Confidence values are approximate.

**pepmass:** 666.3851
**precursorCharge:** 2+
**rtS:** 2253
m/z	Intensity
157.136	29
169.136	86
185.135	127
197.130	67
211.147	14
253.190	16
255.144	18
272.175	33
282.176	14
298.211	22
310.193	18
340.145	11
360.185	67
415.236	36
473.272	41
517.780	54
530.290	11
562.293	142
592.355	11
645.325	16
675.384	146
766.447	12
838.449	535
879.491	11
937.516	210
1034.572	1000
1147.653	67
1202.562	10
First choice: IALPVYLFE(+14.02)PR
Confidence: 0.90
Elemental formula: C66H102N14O15 | Backbone bonds with an ion: 8 of 10
Ion assignments:
157.136,a2
197.130,int(PV)
211.147,int(LP)
255.144,y2-NH3
272.175,y2
298.211,b3
415.236,y3
517.780,y8 2+
562.293,y4
675.384,y5
838.449,y6
937.516,y7
1034.572,y8
1147.653,y9

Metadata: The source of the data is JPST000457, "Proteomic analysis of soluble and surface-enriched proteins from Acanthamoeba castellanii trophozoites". Trophozoite soluble and surface-enriched protein fractions separated by SDS-PAGE; excised bands in-gel digested; peptides analysed by nanoESI LC-MS/MS. The sample: organism: Acanthamoeba castellanii; material: trophozoite cells; method: SDS-PAGE gel bands, nanoESI LC-MS/MS. The proteins were cleaved with trypsin.